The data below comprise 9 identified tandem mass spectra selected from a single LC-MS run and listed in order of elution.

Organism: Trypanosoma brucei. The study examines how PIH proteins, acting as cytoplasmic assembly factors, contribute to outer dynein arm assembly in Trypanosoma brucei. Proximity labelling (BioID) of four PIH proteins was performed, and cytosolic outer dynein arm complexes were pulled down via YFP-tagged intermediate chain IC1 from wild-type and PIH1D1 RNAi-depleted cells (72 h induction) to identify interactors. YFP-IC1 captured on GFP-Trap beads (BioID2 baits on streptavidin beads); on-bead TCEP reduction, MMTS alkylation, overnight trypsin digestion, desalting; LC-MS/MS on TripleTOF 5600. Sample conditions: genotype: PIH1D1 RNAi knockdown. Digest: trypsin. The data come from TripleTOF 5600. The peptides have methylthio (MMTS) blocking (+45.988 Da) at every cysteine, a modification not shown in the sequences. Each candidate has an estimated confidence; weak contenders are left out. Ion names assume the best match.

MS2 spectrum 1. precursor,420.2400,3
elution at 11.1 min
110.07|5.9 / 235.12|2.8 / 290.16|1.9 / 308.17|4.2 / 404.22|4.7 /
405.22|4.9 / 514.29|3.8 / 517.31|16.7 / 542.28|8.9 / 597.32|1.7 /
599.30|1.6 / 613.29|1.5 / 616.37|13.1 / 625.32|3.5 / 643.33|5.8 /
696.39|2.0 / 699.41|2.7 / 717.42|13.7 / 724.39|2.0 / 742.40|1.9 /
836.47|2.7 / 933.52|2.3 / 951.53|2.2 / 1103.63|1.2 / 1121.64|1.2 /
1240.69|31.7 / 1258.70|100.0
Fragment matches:
| m/z | ion |
|---|---|
| 110.07 | Imm-H |
| 235.12 | PH internal |
| 290.16 | b3-H2O |
| 308.17 | b3 |
| 404.22 | y3 |
| 405.22 | b4 |
| 514.29 | a5 |
| 517.31 | y4 |
| 542.28 | b5 |
| 616.37 | y5 |
| 625.32 | b6-H2O |
| 643.33 | b6 |
| 699.41 | y6-H2O |
| 717.42 | y6 |
| 724.39 | b7-H2O |
| 742.40 | b7 |
| 836.47 | y7-H2O |
| 933.52 | y8-H2O |
| 951.53 | y8 |
| 1103.63 | y10-H2O |
| 1121.64 | y10 |
| 1258.70 | precursor |
Potential peptides:
* HGIPHTVLTQR [high]
Modifications: none; Calculated monoisotopic mass: 1257.6942 Da

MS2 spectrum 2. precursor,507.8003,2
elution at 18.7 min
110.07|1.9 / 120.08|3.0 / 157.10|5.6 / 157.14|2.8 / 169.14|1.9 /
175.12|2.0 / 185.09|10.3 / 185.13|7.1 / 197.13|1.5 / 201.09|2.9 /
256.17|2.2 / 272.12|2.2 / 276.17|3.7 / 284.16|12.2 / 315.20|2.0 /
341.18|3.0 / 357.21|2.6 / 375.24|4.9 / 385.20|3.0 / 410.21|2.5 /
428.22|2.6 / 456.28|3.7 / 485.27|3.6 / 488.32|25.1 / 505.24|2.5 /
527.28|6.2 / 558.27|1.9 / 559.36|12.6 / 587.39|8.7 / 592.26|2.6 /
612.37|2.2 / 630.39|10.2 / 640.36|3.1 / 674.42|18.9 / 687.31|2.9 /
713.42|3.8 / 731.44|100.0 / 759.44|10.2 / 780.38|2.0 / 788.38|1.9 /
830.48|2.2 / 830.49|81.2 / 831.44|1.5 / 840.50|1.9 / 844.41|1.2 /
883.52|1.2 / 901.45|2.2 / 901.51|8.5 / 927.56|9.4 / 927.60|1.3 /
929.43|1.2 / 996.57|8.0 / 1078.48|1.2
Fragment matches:
| m/z | ion |
|---|---|
| 157.10 | a2 |
| 175.12 | y1 |
| 185.09 | b2 |
| 256.17 | a3 |
| 276.17 | y2 |
| 284.16 | b3 |
| 341.18 | b4 |
| 357.21 | y3-H2O |
| 375.24 | y3 |
| 410.21 | b5-H2O |
| 428.22 | b5 |
| 488.32 | y4 |
| 527.28 | b6 |
| 587.39 | y5 |
| 612.37 | a7 |
| 640.36 | b7 |
| 674.42 | y6 |
| 713.42 | y7-H2O |
| 731.44 | y7 |
| 830.49 | y8 |
| 840.50 | b9 |
| 927.56 | y9 |
Potential peptides:
* SPVGSVIVTR [high]
Modifications: none; Calculated monoisotopic mass: 1013.5869 Da

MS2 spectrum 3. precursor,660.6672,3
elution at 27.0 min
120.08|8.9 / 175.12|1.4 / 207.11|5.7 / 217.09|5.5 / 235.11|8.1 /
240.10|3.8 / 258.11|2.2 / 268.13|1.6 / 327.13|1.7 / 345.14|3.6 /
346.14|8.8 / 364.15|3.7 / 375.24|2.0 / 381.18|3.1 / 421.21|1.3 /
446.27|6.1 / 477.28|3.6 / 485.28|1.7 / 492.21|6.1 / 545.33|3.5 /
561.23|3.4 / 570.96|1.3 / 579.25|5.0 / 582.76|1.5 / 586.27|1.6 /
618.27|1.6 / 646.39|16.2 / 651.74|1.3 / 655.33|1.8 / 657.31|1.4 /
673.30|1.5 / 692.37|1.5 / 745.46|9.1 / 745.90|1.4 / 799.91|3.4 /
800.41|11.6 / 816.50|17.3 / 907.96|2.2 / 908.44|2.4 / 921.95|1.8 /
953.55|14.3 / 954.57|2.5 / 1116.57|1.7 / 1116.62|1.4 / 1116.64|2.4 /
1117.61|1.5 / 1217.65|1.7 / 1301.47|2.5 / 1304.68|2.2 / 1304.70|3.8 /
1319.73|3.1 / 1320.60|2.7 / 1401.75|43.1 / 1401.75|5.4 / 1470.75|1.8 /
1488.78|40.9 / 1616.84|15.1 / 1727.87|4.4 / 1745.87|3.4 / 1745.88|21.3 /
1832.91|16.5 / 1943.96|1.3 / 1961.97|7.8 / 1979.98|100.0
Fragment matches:
| m/z | ion |
|---|---|
| 120.08 | Imm-F |
| 175.12 | y1 |
| 207.11 | a2 |
| 217.09 | b2-H2O |
| 235.11 | b2 |
| 240.10 | EQ-H2O internal |
| 258.11 | EQ internal |
| 327.13 | SEQ-H2O internal |
| 345.14 | SEQ internal |
| 346.14 | b3-H2O |
| 364.15 | b3 |
| 375.24 | y3 |
| 446.27 | y4 |
| 477.28 | y9 2+ |
| 492.21 | b4 |
| 545.33 | y5 |
| 561.23 | b5-H2O |
| 579.25 | b5 |
| 582.76 | b10 2+ |
| 586.27 | PSTYH internal |
| 618.27 | b11 2+ |
| 646.39 | y6 |
| 657.31 | PSTYHA internal |
| 692.37 | y13-H2O 2+ |
| 745.46 | y7 |
| 799.91 | y15-H2O 2+ |
| 800.41 | y15-NH3 2+ |
| 816.50 | y8 |
| 907.96 | y17-H2O 2+ |
| 908.44 | y17-NH3 2+ |
| 953.55 | y9 |
| 954.57 | y9 13C |
| 1116.62 | y10 |
| 1117.61 | y10 13C |
| 1217.65 | y11 |
| 1304.70 | y12 |
| 1401.75 | y13 |
| 1470.75 | y14-H2O |
| 1488.78 | y14 |
| 1616.84 | y15 |
| 1727.87 | y16-H2O |
| 1745.88 | y16 |
| 1832.91 | y17 |
| 1979.98 | precursor |
Potential peptides:
* FSEQSPSTYHAVTVASLR [high]
Modifications: none; Calculated monoisotopic mass: 1978.9749 Da

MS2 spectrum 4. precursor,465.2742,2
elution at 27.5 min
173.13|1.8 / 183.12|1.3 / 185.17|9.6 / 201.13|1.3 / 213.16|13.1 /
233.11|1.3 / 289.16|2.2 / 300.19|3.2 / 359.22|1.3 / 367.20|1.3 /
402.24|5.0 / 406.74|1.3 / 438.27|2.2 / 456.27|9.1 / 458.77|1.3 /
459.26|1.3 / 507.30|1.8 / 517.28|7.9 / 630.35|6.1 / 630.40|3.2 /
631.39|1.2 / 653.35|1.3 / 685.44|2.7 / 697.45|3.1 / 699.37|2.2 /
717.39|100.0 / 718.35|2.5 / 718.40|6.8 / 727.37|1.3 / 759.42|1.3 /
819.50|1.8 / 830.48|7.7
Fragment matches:
| m/z | ion |
|---|---|
| 173.13 | LS-CO internal |
| 185.17 | a2 |
| 201.13 | LS internal |
| 213.16 | b2 |
| 289.16 | y2 |
| 300.19 | b3 |
| 402.24 | y3 |
| 406.74 | y7-H2O 2+ |
| 456.27 | precursor-H2O 2+ |
| 517.28 | y4 |
| 630.35 | y5 |
| 699.37 | y6-H2O |
| 717.39 | y6 |
| 718.40 | y6 13C |
| 830.48 | y7 |
Potential peptides:
* VLSIDLNR [high]
Modifications: none; Calculated monoisotopic mass: 928.5342 Da

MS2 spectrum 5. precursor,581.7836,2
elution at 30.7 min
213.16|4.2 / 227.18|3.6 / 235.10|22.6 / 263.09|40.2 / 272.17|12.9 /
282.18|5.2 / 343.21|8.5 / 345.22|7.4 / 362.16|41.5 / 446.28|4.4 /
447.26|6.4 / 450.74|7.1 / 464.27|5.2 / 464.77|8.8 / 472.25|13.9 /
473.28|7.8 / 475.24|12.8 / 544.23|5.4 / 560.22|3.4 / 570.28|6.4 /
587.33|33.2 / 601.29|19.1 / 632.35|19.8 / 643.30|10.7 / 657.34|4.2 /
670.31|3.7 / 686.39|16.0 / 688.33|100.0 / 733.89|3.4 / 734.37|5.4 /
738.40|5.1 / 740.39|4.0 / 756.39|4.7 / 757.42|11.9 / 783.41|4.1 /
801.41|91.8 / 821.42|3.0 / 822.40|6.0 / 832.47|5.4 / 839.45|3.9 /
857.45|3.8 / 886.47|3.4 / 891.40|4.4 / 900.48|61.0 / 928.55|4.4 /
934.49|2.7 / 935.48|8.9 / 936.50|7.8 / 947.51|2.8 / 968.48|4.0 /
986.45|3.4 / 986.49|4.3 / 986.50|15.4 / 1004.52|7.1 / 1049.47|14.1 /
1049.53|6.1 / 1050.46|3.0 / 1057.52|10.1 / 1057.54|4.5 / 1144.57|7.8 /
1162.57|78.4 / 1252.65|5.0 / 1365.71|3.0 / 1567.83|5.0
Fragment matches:
| m/z | ion |
|---|---|
| 213.16 | VL internal |
| 235.10 | a2 |
| 263.09 | b2 |
| 272.17 | y2 |
| 343.21 | y3 |
| 362.16 | b3 |
| 450.74 | y8 2+ |
| 472.25 | y4 |
| 475.24 | b4 |
| 601.29 | y5 |
| 670.31 | y6-H2O |
| 688.33 | y6 |
| 783.41 | y7-H2O |
| 801.41 | y7 |
| 891.40 | b8 |
| 900.48 | y8 |
| 1162.57 | precursor |
Potential peptides:
* LCVLSEEAPR [high]
Modifications: only the fixed ones; Calculated monoisotopic mass: 1161.5522 Da

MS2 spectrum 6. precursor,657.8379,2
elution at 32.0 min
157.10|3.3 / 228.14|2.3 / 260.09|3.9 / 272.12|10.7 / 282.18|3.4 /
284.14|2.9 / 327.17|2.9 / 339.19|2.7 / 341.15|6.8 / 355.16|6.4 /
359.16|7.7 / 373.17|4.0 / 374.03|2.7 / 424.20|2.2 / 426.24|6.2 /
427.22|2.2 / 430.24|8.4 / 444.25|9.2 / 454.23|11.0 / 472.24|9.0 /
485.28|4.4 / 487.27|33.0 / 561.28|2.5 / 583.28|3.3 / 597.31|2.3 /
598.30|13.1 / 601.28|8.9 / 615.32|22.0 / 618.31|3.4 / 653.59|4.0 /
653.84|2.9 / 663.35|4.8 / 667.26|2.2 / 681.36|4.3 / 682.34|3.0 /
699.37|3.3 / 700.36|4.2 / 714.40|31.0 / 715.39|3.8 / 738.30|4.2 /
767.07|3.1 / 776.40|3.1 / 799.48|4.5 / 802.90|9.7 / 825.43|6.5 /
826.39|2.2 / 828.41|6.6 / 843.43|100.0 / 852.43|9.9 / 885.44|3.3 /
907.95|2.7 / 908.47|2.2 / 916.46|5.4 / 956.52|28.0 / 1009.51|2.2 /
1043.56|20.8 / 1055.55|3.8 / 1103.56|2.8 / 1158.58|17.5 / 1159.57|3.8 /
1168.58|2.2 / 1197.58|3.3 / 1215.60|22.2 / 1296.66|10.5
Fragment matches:
| m/z | ion |
|---|---|
| 157.10 | b2 |
| 228.14 | VQ internal |
| 260.09 | GDS internal |
| 272.12 | b3 |
| 284.14 | PW internal |
| 341.15 | b4-H2O |
| 359.16 | b4 |
| 373.17 | GDSI internal |
| 430.24 | y3 |
| 444.25 | a5 |
| 454.23 | b5-H2O |
| 472.24 | b5 |
| 487.27 | y4 |
| 583.28 | b6-H2O |
| 598.30 | y5-NH3 |
| 601.28 | b6 |
| 615.32 | y5 |
| 682.34 | b7-H2O |
| 700.36 | b7 |
| 714.40 | y6 |
| 715.39 | y6 13C |
| 825.43 | y7-H2O |
| 826.39 | y7-NH3 |
| 828.41 | b8 |
| 843.43 | y7 |
| 885.44 | b9 |
| 956.52 | y8 |
| 1043.56 | y9 |
| 1158.58 | y10 |
| 1168.58 | b11 |
| 1197.58 | y11-H2O |
| 1215.60 | y11 |
Potential peptides:
* VGDSIEVQGPWK [high]
Modifications: none; Calculated monoisotopic mass: 1313.6616 Da

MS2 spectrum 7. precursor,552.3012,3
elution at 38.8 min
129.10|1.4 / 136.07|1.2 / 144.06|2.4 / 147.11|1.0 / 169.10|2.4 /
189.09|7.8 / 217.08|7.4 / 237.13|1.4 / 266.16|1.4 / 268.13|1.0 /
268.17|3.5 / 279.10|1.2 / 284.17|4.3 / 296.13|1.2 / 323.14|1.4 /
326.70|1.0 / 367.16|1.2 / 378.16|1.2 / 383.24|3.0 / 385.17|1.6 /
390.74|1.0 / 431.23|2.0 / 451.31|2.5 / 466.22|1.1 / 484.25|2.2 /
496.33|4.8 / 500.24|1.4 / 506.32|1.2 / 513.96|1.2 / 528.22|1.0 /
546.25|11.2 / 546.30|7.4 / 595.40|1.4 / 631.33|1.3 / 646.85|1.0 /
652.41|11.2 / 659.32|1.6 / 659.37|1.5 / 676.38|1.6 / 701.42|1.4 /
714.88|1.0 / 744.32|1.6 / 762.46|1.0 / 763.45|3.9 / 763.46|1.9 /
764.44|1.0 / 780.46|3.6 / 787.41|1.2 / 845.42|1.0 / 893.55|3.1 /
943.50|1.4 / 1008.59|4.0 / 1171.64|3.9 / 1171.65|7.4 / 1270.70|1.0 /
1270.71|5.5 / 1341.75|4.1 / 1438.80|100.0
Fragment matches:
| m/z | ion |
|---|---|
| 129.10 | y1-H2O |
| 136.07 | Imm-Y |
| 147.11 | y1 |
| 169.10 | PA internal |
| 189.09 | a2 |
| 217.08 | b2 |
| 237.13 | VH internal |
| 266.16 | y2-H2O |
| 268.17 | PAV internal |
| 279.10 | YD internal |
| 284.17 | y2 |
| 296.13 | b3-H2O |
| 326.70 | y6 2+ |
| 367.16 | b4-H2O |
| 378.16 | VYD internal |
| 383.24 | y3 |
| 385.17 | b4 |
| 390.74 | y7 2+ |
| 431.23 | PAVY internal |
| 466.22 | b5-H2O |
| 484.25 | b5 |
| 496.33 | y4 |
| 513.96 | y14 3+ |
| 546.25 | PAVYD internal |
| 546.30 | precursor-H2O 3+ |
| 595.40 | y5 |
| 652.41 | y6 |
| 744.32 | b7-H2O |
| 763.45 | y7-NH3 |
| 780.46 | y7 |
| 893.55 | y8 |
| 1008.59 | y9 |
| 1171.65 | y10 |
| 1270.71 | y11 |
| 1341.75 | y12 |
| 1438.80 | y13 |
Potential peptides:
* DTPAVYDLQGVIVHK [high]
Modifications: none; Calculated monoisotopic mass: 1653.8726 Da

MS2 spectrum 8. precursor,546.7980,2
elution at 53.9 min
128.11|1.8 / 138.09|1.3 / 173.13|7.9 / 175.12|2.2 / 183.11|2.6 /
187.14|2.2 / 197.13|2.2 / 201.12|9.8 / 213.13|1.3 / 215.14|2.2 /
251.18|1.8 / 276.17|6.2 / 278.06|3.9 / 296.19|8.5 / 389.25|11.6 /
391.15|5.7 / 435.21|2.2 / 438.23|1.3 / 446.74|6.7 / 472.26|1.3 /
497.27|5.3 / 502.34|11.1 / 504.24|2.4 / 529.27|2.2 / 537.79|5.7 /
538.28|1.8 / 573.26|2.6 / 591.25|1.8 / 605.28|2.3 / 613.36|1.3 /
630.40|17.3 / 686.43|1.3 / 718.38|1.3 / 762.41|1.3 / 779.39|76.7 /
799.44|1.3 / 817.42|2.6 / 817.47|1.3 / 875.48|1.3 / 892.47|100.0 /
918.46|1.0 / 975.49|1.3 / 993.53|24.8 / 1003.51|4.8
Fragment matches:
| m/z | ion |
|---|---|
| 173.13 | a2 |
| 175.12 | y1 |
| 183.11 | b2-H2O |
| 187.14 | TL-CO internal |
| 197.13 | TL-H2O internal |
| 201.12 | b2 |
| 215.14 | TL internal |
| 276.17 | y2 |
| 278.06 | CQ internal |
| 296.19 | b3-H2O |
| 389.25 | y3 |
| 391.15 | LCQ internal |
| 438.23 | y7-NH3 2+ |
| 446.74 | y7 2+ |
| 497.27 | y8 2+ |
| 502.34 | y4 |
| 504.24 | LCQL internal |
| 537.79 | precursor-H2O 2+ |
| 538.28 | precursor-NH3 2+ |
| 573.26 | b5-H2O |
| 591.25 | b5 |
| 613.36 | y5-NH3 |
| 630.40 | y5 |
| 779.39 | y6 |
| 799.44 | b7-H2O |
| 817.42 | b7 |
| 892.47 | y7 |
| 918.46 | b8 |
| 975.49 | y8-H2O |
| 993.53 | y8 |
Potential peptides:
* VTLCQLLTR [high]
Modifications: only the fixed ones; Calculated monoisotopic mass: 1091.5831 Da

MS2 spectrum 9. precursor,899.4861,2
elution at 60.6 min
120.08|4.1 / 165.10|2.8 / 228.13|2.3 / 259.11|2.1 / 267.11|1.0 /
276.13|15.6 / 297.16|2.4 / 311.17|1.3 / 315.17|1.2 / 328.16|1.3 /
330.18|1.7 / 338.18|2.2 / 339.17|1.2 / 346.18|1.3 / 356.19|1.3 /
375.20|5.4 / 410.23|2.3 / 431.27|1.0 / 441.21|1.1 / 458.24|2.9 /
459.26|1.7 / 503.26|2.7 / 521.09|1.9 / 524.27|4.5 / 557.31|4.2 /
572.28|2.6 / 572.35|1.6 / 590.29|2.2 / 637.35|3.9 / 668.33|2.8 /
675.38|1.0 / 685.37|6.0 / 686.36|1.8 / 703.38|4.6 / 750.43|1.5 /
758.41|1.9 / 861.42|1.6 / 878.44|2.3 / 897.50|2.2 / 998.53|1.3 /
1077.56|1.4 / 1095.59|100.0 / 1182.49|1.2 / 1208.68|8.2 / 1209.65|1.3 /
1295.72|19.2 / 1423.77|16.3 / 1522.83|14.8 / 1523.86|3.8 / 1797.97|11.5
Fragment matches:
| m/z | ion |
|---|---|
| 120.08 | Imm-F |
| 228.13 | QV internal |
| 259.11 | b2-NH3 |
| 276.13 | b2 |
| 297.16 | VQS-H2O internal |
| 315.17 | VQS internal |
| 328.16 | PTF-H2O internal |
| 338.18 | y2 |
| 346.18 | PTF internal |
| 356.19 | QVQ internal |
| 375.20 | b3 |
| 459.26 | IPTF internal |
| 503.26 | b4 |
| 524.27 | y3 |
| 572.28 | b5-H2O |
| 572.35 | PTFII internal |
| 590.29 | b5 |
| 637.35 | y4 |
| 675.38 | a6 |
| 685.37 | b6-H2O |
| 686.36 | b6-NH3 |
| 703.38 | b6 |
| 750.43 | y5 |
| 758.41 | PTFIIW internal |
| 897.50 | y6 |
| 998.53 | y7 |
| 1095.59 | y8 |
| 1208.68 | y9 |
| 1295.72 | y10 |
| 1423.77 | y11 |
| 1522.83 | y12 |
| 1523.86 | y12 13C |
| 1797.97 | precursor |
Potential peptides:
* FQVQSIPTFIIWYR [high]
Modifications: none; Calculated monoisotopic mass: 1796.9614 Da